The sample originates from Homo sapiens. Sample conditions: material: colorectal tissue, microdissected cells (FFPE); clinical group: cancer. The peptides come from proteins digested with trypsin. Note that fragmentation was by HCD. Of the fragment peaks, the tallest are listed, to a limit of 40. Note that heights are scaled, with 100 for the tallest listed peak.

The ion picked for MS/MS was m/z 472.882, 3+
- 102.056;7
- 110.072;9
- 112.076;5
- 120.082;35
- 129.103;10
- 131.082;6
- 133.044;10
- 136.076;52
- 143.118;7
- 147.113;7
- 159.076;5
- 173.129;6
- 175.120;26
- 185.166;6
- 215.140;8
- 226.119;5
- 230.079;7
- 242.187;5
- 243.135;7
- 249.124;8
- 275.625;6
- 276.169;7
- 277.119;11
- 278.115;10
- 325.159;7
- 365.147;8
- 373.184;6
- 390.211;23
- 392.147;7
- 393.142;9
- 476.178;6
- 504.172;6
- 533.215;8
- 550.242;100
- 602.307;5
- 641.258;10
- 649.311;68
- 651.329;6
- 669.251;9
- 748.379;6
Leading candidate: FEDGGYVVC[+57.0215]NTR
Probability: 99%
Other possibilities: none close
Theoretical neutral mass: 1415.6140 Da | Cleavages seen: 8 of 11 | Stretches of unproven order: F1-E2, G4-Y6
Ions assigned:
- 175.120: y1
- 276.169: y2
- 390.211: y3
- 550.242: y4
- 275.625: y4^2
- 649.311: y5
- 325.159: y5^2
- 748.379: y6
- 277.119: b2
- 392.147: b3
- 669.251: b6
- 373.184: y3-NH3
- 533.215: y4-NH3
- 249.124: a2
- 641.258: a6
- 230.079: internal DGG
- 278.115: internal GGY
- 393.142: internal DGGY
- 102.056: immonium E
- 120.082: immonium F
- 133.044: immonium C(cam)
- 136.076: immonium Y